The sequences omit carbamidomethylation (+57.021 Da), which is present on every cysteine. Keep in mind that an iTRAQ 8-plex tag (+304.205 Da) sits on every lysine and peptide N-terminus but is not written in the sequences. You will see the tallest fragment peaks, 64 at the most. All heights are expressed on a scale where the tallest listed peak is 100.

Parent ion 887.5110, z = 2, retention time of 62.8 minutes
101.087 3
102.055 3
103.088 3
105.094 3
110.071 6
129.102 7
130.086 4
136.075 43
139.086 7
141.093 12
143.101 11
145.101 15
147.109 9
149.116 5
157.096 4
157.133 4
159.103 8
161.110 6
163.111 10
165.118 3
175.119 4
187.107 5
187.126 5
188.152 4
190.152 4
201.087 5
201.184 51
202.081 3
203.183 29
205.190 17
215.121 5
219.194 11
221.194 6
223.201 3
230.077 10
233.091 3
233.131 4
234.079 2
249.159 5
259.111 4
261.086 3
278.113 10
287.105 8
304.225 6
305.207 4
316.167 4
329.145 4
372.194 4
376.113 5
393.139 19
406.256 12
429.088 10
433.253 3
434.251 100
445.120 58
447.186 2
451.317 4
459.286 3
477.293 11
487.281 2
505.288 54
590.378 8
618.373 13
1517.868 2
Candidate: EAIYNDVLTK
ID confidence: fairly high
Close rivals: none
Chemical formula: C66[13C]14H132N18[15N]2O24
Theoretical neutral mass: 1773.0134 Da
Precursor mass error: -3.3 ppm
Assignments: [(102.055, "E immonium"), (136.075, "Y immonium"), (329.145, "internal NDV"), (393.139, "internal YND"), (406.256, "a1"), (434.251, "b1"), (451.317, "y1"), (477.293, "a2"), (487.281, "b2-H2O"), (505.288, "b2"), (590.378, "a3"), (618.373, "b3")]

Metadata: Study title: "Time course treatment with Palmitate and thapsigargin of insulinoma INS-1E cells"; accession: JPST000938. Sampled organism(s): Rattus rattus. Conditions of this sample: material: INS-1E insulinoma cells; strain: INS-1E. Proteins were subjected to digestion with trypsin. Fragmentation by HCD; spectra measured on LTQ Orbitrap Velos.